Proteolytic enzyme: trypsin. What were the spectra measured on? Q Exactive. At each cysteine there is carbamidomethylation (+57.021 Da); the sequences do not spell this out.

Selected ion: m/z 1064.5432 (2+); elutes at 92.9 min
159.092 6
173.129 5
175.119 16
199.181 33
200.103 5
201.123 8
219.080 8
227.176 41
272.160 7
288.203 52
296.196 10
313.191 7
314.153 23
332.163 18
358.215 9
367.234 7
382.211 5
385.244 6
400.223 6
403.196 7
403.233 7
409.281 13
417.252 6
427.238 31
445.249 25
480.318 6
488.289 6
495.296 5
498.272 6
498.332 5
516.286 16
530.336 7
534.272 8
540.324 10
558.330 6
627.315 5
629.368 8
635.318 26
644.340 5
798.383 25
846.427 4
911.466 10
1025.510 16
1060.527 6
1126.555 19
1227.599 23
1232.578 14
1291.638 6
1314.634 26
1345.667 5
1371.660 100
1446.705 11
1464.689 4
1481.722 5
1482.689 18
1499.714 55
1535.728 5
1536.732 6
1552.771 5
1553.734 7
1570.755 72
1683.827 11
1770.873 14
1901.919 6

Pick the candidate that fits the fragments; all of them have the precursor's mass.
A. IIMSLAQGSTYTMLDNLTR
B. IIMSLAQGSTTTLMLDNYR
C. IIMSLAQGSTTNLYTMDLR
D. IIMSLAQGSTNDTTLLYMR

C - IIMSLAQGSTTNLYTMDLR. Per candidate, the matched b and y ions number 15 for A, 16 for B, 22 for C and 15 for D.

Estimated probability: 99%
Peak assignments: 175.12 y1, 288.20 y2, 403.23 y3, 534.27 y4, 635.32 y5, 798.38 y6, 911.47 y7, 1025.51 y8, 1126.56 y9, 1227.60 y10, 1314.63 y11, 1371.66 y12, 1499.71 y13, 1570.76 y14, 1683.83 y15, 1770.87 y16, 1901.92 y17, 227.18 b2, 358.22 b3, 445.25 b4, 558.33 b5, 629.37 b6, 1481.72 y13-H2O, 1482.69 y13-NH3, 1553.73 y14-NH3, 427.24 b4-H2O, 540.32 b5-H2O, 199.18 a2, 417.25 a4, 530.34 a5, 173.13 int SL-CO, 200.10 int AQ, 201.12 int SL, 219.08 int MS, 272.16 int SLA, 314.15 int IMS-H2O, 332.16 int IMS